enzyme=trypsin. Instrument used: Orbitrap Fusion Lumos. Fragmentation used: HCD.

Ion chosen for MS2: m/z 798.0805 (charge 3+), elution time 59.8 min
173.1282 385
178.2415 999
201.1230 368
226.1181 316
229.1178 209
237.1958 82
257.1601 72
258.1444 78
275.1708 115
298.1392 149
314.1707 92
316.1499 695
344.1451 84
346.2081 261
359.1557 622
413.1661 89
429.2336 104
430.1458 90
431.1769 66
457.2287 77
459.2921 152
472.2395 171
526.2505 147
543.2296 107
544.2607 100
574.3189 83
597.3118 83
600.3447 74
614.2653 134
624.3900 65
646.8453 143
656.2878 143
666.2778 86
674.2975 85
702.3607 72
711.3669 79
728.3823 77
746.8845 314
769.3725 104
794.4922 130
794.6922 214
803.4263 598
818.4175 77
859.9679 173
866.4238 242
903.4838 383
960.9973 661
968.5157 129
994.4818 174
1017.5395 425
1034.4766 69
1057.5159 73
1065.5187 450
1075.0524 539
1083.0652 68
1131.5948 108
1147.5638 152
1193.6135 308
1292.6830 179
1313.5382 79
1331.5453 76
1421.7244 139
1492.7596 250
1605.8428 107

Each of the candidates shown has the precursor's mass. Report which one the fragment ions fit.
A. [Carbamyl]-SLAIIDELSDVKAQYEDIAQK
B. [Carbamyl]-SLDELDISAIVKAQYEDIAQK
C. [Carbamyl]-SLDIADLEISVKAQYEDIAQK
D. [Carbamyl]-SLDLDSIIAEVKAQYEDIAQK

[Carbamyl]-SLDLDSIIAEVKAQYEDIAQK (D). Matched b and y ions stand at 13 for A, 15 for B, 17 for C and 26 for D.

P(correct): 0.85
Identified fragments: LDS internal 316.1499, y17(2+) 960.9973, b3 359.1557, y14(2+) 803.4263, y19(2+) 1075.0524, y9 1065.5187, y18(2+) 1017.5395, SI-CO internal 173.1282, y16(2+) 903.4838, SI internal 201.1230, b2-H2O 226.1181, y13(2+) 746.8845, y10 1193.6135, y3 346.2081, y13 1492.7596, y7 866.4238, LD internal 229.1178, y11 1292.6830, y8 994.4818, y15(2+) 859.9679, b4 472.2395, y4 459.2921, LDS-H2O internal 298.1392, y11(2+) 646.8453, b6-H2O 656.2878, y12 1421.7244, y2 275.1708, y20(2+) 1131.5948, y14 1605.8428, LDSI internal 429.2336, b7-H2O 769.3725, IAE internal 314.1707, b6 674.2975, DLD internal 344.1451, y10(2+) 597.3118, y5 574.3189, y12(2+) 711.3669, y2-NH3 258.1444, LDLD internal 457.2287, y2-H2O 257.1601, y12-H2O(2+) 702.3607, DLDS internal 431.1769